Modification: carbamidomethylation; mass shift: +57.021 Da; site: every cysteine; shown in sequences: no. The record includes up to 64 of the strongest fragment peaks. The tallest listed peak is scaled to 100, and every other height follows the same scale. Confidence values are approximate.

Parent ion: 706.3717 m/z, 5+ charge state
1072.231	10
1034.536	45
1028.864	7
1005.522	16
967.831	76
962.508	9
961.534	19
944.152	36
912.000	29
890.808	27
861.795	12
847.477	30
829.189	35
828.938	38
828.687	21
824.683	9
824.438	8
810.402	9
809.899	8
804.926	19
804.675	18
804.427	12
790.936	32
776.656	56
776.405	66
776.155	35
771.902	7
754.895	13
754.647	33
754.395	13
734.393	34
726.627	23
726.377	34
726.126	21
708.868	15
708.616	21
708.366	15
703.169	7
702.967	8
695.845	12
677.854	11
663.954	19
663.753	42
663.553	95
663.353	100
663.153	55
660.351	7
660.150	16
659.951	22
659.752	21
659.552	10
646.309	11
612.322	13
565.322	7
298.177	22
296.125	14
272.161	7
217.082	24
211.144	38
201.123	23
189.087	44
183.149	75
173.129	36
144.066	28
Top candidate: DTPLSLACSGGRYEVVELILSRGANKEHRNVS [good, 90%]
Elemental formula: C149H247N47O50S | Matched intensity: 48% | Backbone bonds with an ion: 15 of 31 | Organism: Trichoplusia ni | Neutral mass: 3526.822 Da | Residues whose order the peaks leave open: D1-T2, G10-V15, S21-E27, H28-S32
Peak assignments: 612.322 = y5; 677.854 = y12(2+); 734.393 = y13(2+) +L; 790.936 = y14(2+) +I; 847.477 = y15(2+) +L; 565.322 = y15(3+); 912.000 = y16(2+) +E; 961.534 = y17(2+) +V; 861.795 = y23(3+); 890.808 = y24(3+) +S; 944.152 = y25(3+) +C; 967.831 = y26(3+) +A; 1005.522 = y27(3+) +L; 1034.536 = y28(3+) +S; 1072.231 = y29(3+) +L; 663.153 = y30(5+) +P; 217.082 = b2 +DT; 296.125 = b3-18; 189.087 = a2; 702.967 = parent-17(5+); 272.161 = internal SLA; 298.177 = internal PLS; 663.353 = y30(5+) isotope; 663.553 = y30(5+) 2nd isotope; 663.753 = y30(5+) 3rd isotope; 703.169 = parent-17(5+) isotope

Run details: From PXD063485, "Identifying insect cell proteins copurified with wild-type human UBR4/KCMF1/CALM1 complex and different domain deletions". Material from Trichoplusia ni was analysed. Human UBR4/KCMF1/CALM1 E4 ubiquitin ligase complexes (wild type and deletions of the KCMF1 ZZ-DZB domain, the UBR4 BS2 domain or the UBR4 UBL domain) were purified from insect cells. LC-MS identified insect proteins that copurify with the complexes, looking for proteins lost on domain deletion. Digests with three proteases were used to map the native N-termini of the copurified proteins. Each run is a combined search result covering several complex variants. The sample: strain: High Five cells; material: purified recombinant human UBR4/KCMF1/CALM1 complex with copurified insect proteins; extract: HisTrap affinity and size-exclusion purification. Enzyme: Asp-N. Mass spectrometer: Orbitrap Exploris 480. Fragmentation method: HCD.